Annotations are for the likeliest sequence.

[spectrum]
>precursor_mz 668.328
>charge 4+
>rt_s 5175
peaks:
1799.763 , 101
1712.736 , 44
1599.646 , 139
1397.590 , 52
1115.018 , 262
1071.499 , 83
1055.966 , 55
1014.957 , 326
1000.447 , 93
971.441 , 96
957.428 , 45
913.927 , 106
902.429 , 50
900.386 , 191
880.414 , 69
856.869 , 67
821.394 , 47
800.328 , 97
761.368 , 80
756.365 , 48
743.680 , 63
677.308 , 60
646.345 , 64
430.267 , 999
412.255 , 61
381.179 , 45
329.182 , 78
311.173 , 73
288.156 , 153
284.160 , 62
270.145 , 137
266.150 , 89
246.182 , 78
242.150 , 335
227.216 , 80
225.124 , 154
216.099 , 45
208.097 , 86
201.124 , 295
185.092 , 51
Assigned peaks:
m/z 246.182: y2
m/z 430.267: y4
m/z 646.345: y6
m/z 761.368: y7
m/z 756.365: y13++
m/z 913.927: y15++
m/z 971.441: y16++
m/z 1014.957: y17++
m/z 1071.499: y18++
m/z 1115.018: y19++
m/z 743.680: y19+++
m/z 242.150: b2
m/z 329.182: b3
m/z 412.255: y4-H2O
m/z 880.414: y8-H2O
m/z 225.124: b2-NH3
m/z 311.173: b3-H2O
m/z 185.092: internal PS
m/z 201.124: internal SL
m/z 216.099: internal QS
m/z 266.150: internal PSV-H2O
m/z 270.145: internal SLS-H2O
m/z 284.160: internal PSV
m/z 288.156: internal SLS
Best hit: LQSLSLSDWERPWSSHDTDPSVK
Estimated probability: 99%
Elemental formula: C117H176N32O40 | Monoisotopic mass: 2669.2722 Da | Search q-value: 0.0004 | Observed mass: 2669.283 Da

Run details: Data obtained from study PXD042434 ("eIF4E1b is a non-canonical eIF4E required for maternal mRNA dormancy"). Source species: Danio rerio. Enzyme: trypsin. Method used for fragmentation: HCD.